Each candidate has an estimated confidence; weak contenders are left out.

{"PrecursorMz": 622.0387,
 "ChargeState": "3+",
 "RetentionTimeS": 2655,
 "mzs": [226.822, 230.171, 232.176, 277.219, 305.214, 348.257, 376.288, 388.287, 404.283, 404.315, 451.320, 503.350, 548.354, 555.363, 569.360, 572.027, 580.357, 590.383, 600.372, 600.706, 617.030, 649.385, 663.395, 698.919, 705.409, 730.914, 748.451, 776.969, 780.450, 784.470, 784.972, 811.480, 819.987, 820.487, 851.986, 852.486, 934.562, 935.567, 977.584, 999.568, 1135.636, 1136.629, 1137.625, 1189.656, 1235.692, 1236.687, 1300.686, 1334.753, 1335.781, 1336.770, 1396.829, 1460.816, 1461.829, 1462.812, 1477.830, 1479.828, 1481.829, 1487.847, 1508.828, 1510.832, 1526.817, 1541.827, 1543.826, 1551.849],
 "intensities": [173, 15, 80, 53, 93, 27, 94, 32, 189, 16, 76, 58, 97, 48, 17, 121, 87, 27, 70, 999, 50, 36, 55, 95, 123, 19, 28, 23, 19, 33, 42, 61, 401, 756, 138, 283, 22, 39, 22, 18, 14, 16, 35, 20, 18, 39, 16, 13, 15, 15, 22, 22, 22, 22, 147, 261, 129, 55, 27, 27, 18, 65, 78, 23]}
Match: (+304.21)-VVSDK(+304.21)M(+15.99)EK(+304.21) - 0.90
Elemental formula: C63[13C]21H145N13[15N]6O24S
Precursor mass error: -0.8 ppm
Matched intensity: 35%
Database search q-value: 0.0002
Precursor neutral mass: 1863.094 Da
Order not fixed by the main ion series: none
Annotation: 600.71 = precursor-CH4SO+++ | 404.28 = b1 | 705.41 = b4 | 698.92 = y7-CH4SO++ | 376.29 = a1 | 305.21 = tag ion | 580.36 = y2 | 451.32 = y1 | 503.35 = b2 | 663.40 = y3-CH4SO | 590.38 = b3 | 1461.83 = y7 iso1 | 1396.83 = y7-CH4SO | 1460.82 = y7 | 730.91 = y7++ | 569.36 = b5++

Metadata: The proteins underwent trypsin digestion. Run on Orbitrap Fusion Lumos.